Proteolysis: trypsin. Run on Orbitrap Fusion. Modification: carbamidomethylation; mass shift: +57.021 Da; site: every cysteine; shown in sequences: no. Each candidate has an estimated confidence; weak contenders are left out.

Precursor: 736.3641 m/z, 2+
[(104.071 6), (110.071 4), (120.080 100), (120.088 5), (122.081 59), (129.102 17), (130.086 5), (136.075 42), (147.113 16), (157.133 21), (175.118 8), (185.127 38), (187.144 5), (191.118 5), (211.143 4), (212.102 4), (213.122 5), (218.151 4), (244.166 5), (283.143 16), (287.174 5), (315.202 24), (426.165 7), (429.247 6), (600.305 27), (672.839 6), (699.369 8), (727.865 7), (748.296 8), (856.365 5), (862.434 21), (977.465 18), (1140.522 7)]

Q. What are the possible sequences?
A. LAFYDYVGNNPAK
Confidence in the match: near certain
Close rivals: -

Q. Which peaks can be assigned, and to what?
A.
120.08	F immonium
136.08	Y immonium
185.13	b2
600.31	y6
315.20	y3
157.13	a2
862.43	y8
977.47	y9
129.10	y1-H2O
147.11	y1
699.37	y7
1140.52	y10
426.17	internal FYD
727.87	precursor-NH3²⁺
429.25	y4
130.09	y1-NH3
218.15	y2
212.10	internal NP

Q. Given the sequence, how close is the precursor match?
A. Theoretical m/z = 736.3644, thus error = -0.5 ppm.

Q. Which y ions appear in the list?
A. y1, y2, y3, y4, y6, y7, y8, y9 and y10.

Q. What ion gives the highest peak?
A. m/z 120.080, ion F immonium, the immonium ion of phenylalanine.

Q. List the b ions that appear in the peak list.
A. b2.